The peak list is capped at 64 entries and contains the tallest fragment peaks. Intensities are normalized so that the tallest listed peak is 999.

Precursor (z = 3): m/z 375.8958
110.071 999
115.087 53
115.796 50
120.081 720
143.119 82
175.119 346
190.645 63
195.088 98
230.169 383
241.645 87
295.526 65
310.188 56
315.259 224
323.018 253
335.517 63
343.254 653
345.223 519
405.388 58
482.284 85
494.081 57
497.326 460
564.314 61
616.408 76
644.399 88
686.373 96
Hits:
* [TMT6plex]-LPGFHGLR (near certain)
Molecular formula: C50[13C]4H85N14[15N]O11; Bonds covered: 6 of 7; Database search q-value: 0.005; Residues whose order the peaks leave open: G6-L7
Assignments: Imm-H 110.07, Imm-F 120.08, y1 175.12, int. HG 195.09, whole tag 230.17, y4++ 241.65, a1 315.26, b1 343.25, y3 345.22, y4 482.28, b3 497.33, b4 644.40, y6 686.37

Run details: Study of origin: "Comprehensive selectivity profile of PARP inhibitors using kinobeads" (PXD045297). The sample derives from Homo sapiens. Lysate mix (HEK293, K-562, placenta, HepG2) incubated with kinobeads and inhibitor dose series (30 uM start, 5-fold dilution); TMT labelled, no offline fractionation, Orbitrap LC-MS/MS. Sample details: material: lysate mix of HEK293, K-562, HepG2 cells and placenta; method: kinobeads pull-down, TMT labelled. Proteolysis: trypsin.